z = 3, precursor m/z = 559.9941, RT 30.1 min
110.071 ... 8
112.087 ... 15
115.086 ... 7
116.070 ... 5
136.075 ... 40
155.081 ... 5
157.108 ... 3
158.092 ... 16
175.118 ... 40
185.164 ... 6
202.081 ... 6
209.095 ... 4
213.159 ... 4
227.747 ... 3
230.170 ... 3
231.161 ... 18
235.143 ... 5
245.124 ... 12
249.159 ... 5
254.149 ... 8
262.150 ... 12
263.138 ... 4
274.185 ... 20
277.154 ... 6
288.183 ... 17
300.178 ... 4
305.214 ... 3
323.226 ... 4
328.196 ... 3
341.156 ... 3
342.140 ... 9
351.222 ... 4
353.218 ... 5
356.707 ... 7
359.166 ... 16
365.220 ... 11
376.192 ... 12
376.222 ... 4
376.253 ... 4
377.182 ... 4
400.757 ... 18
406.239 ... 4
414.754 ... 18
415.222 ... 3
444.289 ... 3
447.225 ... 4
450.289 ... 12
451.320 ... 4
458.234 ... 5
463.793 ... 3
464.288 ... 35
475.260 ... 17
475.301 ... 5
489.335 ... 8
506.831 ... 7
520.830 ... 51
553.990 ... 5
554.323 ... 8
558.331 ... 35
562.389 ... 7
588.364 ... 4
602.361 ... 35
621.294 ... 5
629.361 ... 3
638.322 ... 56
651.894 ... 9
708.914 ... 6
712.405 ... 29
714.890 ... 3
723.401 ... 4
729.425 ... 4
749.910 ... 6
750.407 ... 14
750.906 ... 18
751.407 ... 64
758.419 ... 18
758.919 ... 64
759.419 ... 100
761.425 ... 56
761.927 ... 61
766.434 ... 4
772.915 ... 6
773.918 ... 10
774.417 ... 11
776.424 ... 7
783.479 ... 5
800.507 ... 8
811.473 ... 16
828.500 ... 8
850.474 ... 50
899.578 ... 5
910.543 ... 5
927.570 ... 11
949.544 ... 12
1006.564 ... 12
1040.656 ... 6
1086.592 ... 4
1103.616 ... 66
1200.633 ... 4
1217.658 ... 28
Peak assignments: 175.118 [y1] | 262.150 [y2] | 376.192 [y3] | 475.260 [y4] | 638.322 [y5] | 751.407 [y6] | 850.474 [y7] | 949.544 [y8] | 1006.564 [y9] | 1103.616 [y10] | 1217.658 [y11] | 231.161 [b1++] | 288.183 [b2++] | 729.425 [b4] | 365.220 [b4++] | 828.500 [b5] | 414.754 [b5++] | 927.570 [b6] | 464.288 [b6++] | 1040.656 [b7] | 520.830 [b7++] | 602.361 [b8++] | 651.894 [b9++] | 708.914 [b10++] | 157.108 [y1-H2O] | 158.092 [y1-NH3] | 245.124 [y2-NH3] | 359.166 [y3-NH3] | 458.234 [y4-NH3] | 621.294 [y5-NH3] | 1086.592 [y10-NH3] | 1200.633 [y11-NH3] | 558.331 [b2-NH3] | 328.196 [b3-NH3++] | 712.405 [b4-NH3] | 356.707 [b4-NH3++] | 811.473 [b5-NH3] | 406.239 [b5-NH3++] | 910.543 [b6-NH3] | 800.507 [a5] | 899.578 [a6] | 553.990 [precursor-H2O+++] | 554.323 [precursor-NH3+++] | 155.081 [internal PG] | 185.164 [internal VI-CO] | 202.081 [internal NS] | 213.159 [internal VI] | 235.143 [internal YV-CO] | 249.159 [internal IY-CO] | 254.149 [internal PGV] | 263.138 [internal YV] | 277.154 [internal IY] | 353.218 [internal PGVV] | 376.222 [internal VIY] | 377.182 [internal YVN] | 629.361 [internal PGVVIY] | 112.087 [immonium R-NH3] | 136.075 [immonium Y] | 305.214 [whole tag]
Candidate: (+304.21)-RNPGVVIYVNSR (99%)
Mods: a TMTpro tag on the N-terminus
Molecular formula: C68[13C]7H125N21[15N]2O20
Theoretical neutral mass: 1676.9647 Da
Protein match: Large ribosomal subunit protein mL43 (MRPL43, Q8N983)
Protein positions: 57-68
Species: Homo sapiens
Neutral mass: 1676.960 Da

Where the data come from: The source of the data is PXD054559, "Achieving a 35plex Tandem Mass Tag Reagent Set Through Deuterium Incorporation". This one is from Homo sapiens. Experimental condition: material: cells. For digestion, trypsin was used. The technique used to fragment the peptides was HCD.